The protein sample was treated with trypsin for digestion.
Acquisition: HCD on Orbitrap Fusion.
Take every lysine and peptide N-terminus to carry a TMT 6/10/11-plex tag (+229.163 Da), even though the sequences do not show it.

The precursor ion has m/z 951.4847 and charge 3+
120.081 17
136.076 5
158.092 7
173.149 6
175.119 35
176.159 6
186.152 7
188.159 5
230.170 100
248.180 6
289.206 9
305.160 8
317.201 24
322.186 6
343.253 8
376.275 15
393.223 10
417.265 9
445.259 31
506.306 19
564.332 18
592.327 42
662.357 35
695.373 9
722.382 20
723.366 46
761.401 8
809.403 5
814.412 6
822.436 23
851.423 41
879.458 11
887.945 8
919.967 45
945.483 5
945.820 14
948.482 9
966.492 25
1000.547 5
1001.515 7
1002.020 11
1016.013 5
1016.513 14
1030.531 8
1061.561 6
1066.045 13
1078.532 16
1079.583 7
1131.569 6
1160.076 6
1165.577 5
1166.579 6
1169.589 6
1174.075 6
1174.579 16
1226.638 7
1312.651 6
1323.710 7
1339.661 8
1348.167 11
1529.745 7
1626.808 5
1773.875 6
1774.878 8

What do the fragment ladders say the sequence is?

Precursor (3+) at m/z 951.4847: neutral mass 2851.432 Da.

y ladder as read from the C-terminus, with water plus a proton (19.018) as the base:
y1 175.119: +156.101 = R
y2 322.186: +147.067 = F
y3 393.223: +71.037 = A
y4 506.306: +113.083 = L/I
y6 722.382: +216.076 = a gap, perhaps C + L/I, or D + T, or E + S
y7 851.423: +129.041 = E
y9 1323.710: +472.287 = a gap, perhaps D + K(+229.16)
y(n) 1626.808: +303.098 = a gap that this step does not resolve
y(n) 1773.875: +147.067 = F
From the last y ion up to MH+: 1078.56 = a gap that this step does not resolve

b series, read from the N-terminus, starting from a proton (1.007):
b1 317.201: +316.194 = S with the terminal +229.16
b2 445.259: +128.058 = Q
b3 592.327: +147.068 = F
b4 723.366: +131.039 = M
b5 822.436: +99.070 = V
b6 879.458: +57.022 = G
b7 966.492: +87.034 = S
b8 1079.583: +113.091 = L/I
b9 1226.638: +147.055 = F
b(n) 1529.745: +303.107 = a gap that this step does not resolve

That gives SQFMVGSLF[303.107][472.287]E[216.076]LAFR; these steps do not settle the rest. Read L as L or I.

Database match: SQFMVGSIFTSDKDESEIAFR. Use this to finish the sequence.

TSD accounts for the 303.107 gap (calc. 303.107).
K(tmt)D accounts for the 472.287 gap (calc. 472.285).
SE accounts for the 216.076 gap (calc. 216.075).
Peptide mass: 2851.447 Da (calculated).

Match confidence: 99%
Peaks accounted for: 120.081 = Imm-F; 158.092 = y1-NH3; 175.119 = y1; 230.170 = cleaved tag; 289.206 = a1; 305.160 = y2-NH3; 317.201 = b1; 322.186 = y2; 393.223 = y3; 417.265 = a2; 445.259 = b2; 506.306 = y4; 564.332 = a3; 592.327 = b3; 662.357 = y9++; 695.373 = a4; 722.382 = y6; 723.366 = b4; 822.436 = b5; 851.423 = y7; 879.458 = b6; 945.483 = precursor-H2O+++; 945.820 = precursor-NH3+++; 948.482 = b7-H2O; 966.492 = b7; 1001.515 = b14++; 1002.020 = b14++ iso1; 1016.013 = y16++; 1061.561 = b8-H2O; 1066.045 = b15++; 1079.583 = b8; 1174.075 = b17++; 1174.579 = b17++ iso1; 1226.638 = b9; 1323.710 = y9; 1339.661 = b20++; 1529.745 = b12; 1626.808 = y12; 1773.875 = y13; 1774.878 = y13 iso1